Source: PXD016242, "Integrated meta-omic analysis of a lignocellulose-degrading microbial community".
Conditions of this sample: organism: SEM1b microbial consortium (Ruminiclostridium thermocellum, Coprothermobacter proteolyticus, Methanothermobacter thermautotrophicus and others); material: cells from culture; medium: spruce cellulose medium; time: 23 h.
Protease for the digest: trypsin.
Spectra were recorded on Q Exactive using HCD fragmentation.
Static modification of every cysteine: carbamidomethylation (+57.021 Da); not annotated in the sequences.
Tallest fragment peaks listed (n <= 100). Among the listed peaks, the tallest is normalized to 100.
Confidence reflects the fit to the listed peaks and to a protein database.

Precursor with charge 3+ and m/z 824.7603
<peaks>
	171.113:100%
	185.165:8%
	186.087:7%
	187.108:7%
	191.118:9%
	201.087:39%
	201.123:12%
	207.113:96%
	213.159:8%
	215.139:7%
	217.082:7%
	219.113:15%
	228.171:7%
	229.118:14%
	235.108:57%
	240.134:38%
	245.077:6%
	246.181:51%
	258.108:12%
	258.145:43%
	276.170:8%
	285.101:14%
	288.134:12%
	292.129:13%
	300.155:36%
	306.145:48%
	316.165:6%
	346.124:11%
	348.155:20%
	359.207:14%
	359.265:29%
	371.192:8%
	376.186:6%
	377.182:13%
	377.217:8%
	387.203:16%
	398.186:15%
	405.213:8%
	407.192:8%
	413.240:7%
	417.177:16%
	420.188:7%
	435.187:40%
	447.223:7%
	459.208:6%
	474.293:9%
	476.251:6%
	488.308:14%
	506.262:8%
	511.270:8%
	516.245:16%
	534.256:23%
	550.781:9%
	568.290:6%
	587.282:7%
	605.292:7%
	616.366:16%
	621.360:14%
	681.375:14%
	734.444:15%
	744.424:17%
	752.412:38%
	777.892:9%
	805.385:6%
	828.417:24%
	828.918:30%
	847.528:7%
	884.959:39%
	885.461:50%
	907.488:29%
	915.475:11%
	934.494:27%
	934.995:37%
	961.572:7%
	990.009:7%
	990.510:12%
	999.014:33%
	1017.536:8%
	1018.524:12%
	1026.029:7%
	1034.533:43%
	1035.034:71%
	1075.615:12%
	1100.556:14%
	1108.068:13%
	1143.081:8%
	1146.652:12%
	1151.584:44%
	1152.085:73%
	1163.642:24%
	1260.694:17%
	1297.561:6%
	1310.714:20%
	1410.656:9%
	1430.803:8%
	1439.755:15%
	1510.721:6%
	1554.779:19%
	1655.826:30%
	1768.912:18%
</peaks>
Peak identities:
| m/z | ion |
|---|---|
| 171.113 | b2 |
| 228.171 | y2-H2O |
| 240.134 | b3-H2O |
| 246.181 | y2 |
| 258.145 | b3 |
| 288.134 | internal-SFA-H2O |
| 300.155 | internal-AEV |
| 306.145 | internal-SFA |
| 346.124 | internal-TDE |
| 348.155 | internal-FAE |
| 359.265 | y3 |
| 371.192 | internal-QQ[Deamidated]I |
| 377.217 | a4 |
| 387.203 | b4-H2O |
| 405.213 | b4 |
| 413.240 | internal-AEVL |
| 420.188 | internal-QYQ |
| 435.187 | internal-SFAE |
| 447.223 | internal-FAEV |
| 459.208 | internal-LTDE |
| 476.251 | b5 |
| 488.308 | y4 |
| 587.282 | b6-H2O |
| 605.292 | b6 |
| 616.366 | y5 |
| 744.424 | y6 |
| 777.892 | y12^2 |
| 828.417 | y13^2 |
| 828.918 | y13^2 M+1 |
| 884.959 | y14^2 |
| 885.461 | y14^2 M+1 |
| 907.488 | y7 |
| 934.494 | y15^2 |
| 934.995 | y15^2 M+1 |
| 990.009 | y16-H2O^2 |
| 990.510 | y16-NH3^2 |
| 999.014 | y16^2 |
| 1018.524 | y8-NH3 |
| 1026.029 | y17-NH3^2 |
| 1034.533 | y17^2 |
| 1035.034 | y17^2 M+1 |
| 1108.068 | y18^2 |
| 1151.584 | y19^2 |
| 1152.085 | y19^2 M+1 |
| 1163.642 | y9 |
| 1310.714 | y10 |
| 1439.755 | y11 |
| 1554.779 | y12 |
| 1655.826 | y13 |
| 1768.912 | y14 |
Top candidate: AVSFAEVLTDEFKQYQQQ[Deamidated]IVK - very likely, 95%
Mods: deamidation on Q18 | Formula: C113H174N26O36 | Monoisotopic mass: 2471.2584 Da | Share of listed intensity explained: 64% | Cleavages seen: 17 of 20 | From protein: Serine hydroxymethyltransferase (glyA, A3DEB1) | Taxon: Acetivibrio thermocellus | Order taken from the database: A1-V2, K13-Q14, V20-K21